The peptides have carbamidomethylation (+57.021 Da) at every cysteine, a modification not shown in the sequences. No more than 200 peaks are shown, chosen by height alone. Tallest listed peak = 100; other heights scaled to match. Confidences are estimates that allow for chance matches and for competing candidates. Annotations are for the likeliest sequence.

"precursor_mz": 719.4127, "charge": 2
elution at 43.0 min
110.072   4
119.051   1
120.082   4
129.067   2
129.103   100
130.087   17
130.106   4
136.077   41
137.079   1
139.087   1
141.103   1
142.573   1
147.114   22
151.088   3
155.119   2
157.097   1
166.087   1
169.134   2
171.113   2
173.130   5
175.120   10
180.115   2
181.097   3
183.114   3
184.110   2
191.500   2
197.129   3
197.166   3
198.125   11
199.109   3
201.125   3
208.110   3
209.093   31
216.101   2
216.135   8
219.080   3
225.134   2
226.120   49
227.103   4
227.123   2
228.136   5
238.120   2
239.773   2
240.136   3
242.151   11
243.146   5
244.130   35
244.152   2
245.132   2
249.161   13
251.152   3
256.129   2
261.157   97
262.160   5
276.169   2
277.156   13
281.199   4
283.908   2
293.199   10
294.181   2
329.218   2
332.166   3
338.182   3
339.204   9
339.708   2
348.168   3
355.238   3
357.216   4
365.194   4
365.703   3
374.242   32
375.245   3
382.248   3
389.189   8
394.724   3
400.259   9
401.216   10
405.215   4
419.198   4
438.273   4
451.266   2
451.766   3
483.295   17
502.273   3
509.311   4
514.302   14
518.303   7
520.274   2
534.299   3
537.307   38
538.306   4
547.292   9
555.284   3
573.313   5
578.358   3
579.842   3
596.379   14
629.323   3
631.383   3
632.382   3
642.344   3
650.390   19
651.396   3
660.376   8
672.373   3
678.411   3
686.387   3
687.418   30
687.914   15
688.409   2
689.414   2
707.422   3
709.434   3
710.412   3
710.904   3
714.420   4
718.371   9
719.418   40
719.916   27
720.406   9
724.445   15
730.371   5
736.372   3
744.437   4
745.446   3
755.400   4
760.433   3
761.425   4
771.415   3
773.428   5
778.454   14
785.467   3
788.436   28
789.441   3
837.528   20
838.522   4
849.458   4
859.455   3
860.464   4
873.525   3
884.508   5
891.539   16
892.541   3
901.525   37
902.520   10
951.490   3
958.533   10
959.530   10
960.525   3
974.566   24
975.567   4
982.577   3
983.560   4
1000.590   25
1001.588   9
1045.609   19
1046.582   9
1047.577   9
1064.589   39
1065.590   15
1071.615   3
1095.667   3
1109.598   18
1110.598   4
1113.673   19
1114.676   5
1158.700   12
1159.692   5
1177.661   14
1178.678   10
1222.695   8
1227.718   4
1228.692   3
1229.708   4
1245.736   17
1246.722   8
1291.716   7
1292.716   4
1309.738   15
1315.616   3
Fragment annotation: y1 = 147.114 | y2 = 261.157 | y3 = 374.242 | y4 = 537.307 | y5 = 650.390 | y6 = 778.454 | y7 = 891.539 | y9 = 1109.598 | y10 = 1222.695 | y11 = 1309.738 | b2 = 216.135 | b3 = 329.218 | b4 = 400.259 | b5 = 547.292 | b6 = 660.376 | b7 = 788.436 | b7 2+ = 394.724 | b8 = 901.525 | b8 2+ = 451.266 | b9 = 1064.589 | b10 = 1177.661 | b11 = 1291.716 | y1-H2O = 129.103 | y1-NH3 = 130.087 | y2-H2O = 243.146 | y2-NH3 = 244.130 | y3-NH3 = 357.216 | y4-NH3 = 520.274 | y6-NH3 = 761.425 | y9-CH4SO = 1045.609 | y10-CH4SO = 1158.700 | y11-CH4SO = 1245.736 | b2-H2O = 198.125 | b2-NH3 = 199.109 | b4-H2O = 382.248 | b5-CH4SO = 483.295 | b6-CH4SO = 596.379 | b7-CH4SO = 724.445 | b7-NH3 = 771.415 | b8-CH4SO = 837.528 | b8-NH3 = 884.508 | b9-CH4SO = 1000.590 | b9-H2O = 1046.582 | b10-CH4SO = 1113.673 | b11-CH4SO = 1227.718 | a6 = 632.382 | a8 = 873.525 | prec-CH4SO 2+ = 687.418 | prec-H2O 2+ = 710.412 | prec-NH3 2+ = 710.904 | prec 2+ = 719.418 | internal SL-CO = 173.130 | internal SL-H2O = 183.114 | internal SL = 201.125 | internal AM[Oxidation] = 219.080 | internal IN = 228.136 | internal LQ = 242.151 | internal LY-CO = 249.161 | internal LY = 277.156 | internal LAM[Oxidation] = 332.166 | internal LQL = 355.238 | internal M[Oxidation]LQ = 389.189 | internal QLY = 405.215 | internal SLAM[Oxidation] = 419.198 | internal M[Oxidation]LQL = 502.273 | internal LQLY = 518.303 | imm Y = 136.077 | y1-H2O isotope = 130.106 | imm Y isotope = 137.079 | y2-H2O isotope = 244.152 | y2-NH3 isotope = 245.132 | y2 isotope = 262.160 | y3 isotope = 375.245 | y4 isotope = 538.306 | y5 isotope = 651.396 | prec-CH4SO 2+ isotope = 687.914 | prec 2+ isotope = 719.916 | b7 isotope = 789.441 | y7 isotope = 892.541 | b8 isotope = 902.520 | b9-CH4SO isotope = 1001.588 | b9-H2O isotope = 1047.577 | b9 isotope = 1065.590 | y9 isotope = 1110.598 | b10-CH4SO isotope = 1114.676 | b11 isotope = 1292.716
Top candidate: KSLAM[Oxidation]LQLYINK [near certain, 99%]
Mods: oxidation on M5; Theoretical neutral mass: 1436.8061 Da; Matched intensity: 72%; From protein: Glomulin (GLMN, Q92990); Position in protein: 383-394; Organism: Homo sapiens; Precursor neutral mass: 1436.811 Da

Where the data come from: Sample origin: Homo sapiens. The proteins underwent trypsin digestion. Precursors were fragmented using HCD.